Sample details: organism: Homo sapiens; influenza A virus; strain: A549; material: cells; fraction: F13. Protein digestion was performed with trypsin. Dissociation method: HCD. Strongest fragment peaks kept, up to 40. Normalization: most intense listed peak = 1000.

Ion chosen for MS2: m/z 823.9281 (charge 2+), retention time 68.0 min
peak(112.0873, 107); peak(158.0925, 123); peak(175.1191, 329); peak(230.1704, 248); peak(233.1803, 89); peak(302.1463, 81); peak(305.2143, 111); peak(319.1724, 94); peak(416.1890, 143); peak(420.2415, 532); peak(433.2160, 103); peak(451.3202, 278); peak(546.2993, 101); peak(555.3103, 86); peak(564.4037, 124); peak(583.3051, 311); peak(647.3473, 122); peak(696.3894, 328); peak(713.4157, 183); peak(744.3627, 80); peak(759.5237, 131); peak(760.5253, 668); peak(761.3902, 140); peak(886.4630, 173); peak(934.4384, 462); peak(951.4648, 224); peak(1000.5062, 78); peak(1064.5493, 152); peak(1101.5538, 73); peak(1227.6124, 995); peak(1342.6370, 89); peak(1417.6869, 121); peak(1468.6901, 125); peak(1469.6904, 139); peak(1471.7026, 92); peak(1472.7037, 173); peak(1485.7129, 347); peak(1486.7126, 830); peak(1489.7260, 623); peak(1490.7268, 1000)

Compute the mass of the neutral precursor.
In daltons, 1645.842, from (m/z − 1.00728) × 2.

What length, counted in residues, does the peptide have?
Length: 11 residues.

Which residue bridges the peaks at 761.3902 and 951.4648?
The distance between the peaks is 190.0746, which fits the residue mass of tryptophan (W) with oxidation to kynurenine, 190.0742.

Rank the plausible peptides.
[TMTpro]-DYIW[Trp->Kynurenin]NTLNSGR (0.90)

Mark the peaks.
  112.0873 R-NH3 immonium
  158.0925 y(1)-NH3
  175.1191 y(1)
  302.1463 y(3)-NH3
  305.2143 intact tag
  319.1724 y(3)
  416.1890 y(4)-NH3
  420.2415 b(1)
  433.2160 y(4)
  546.2993 y(5)
  555.3103 a(2)
  583.3051 b(2)
  647.3473 y(6)
  696.3894 b(3)
  744.3627 y(7)-NH3
  761.3902 y(7)
  886.4630 b(4)
  934.4384 y(8)-NH3
  951.4648 y(8)
  1000.5062 b(5)
  1064.5493 y(9)
  1101.5538 b(6)
  1227.6124 y(10)

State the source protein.
Citrate synthase, mitochondrial (CS, O75390, Homo sapiens), residues 330 to 340.

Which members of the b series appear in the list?
b1, b2, b3, b4, b5 and b6.

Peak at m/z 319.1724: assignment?
m/z 319.1724 is y(3): the last 3 residues (SGR), charge 1+.

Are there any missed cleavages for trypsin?
None were missed.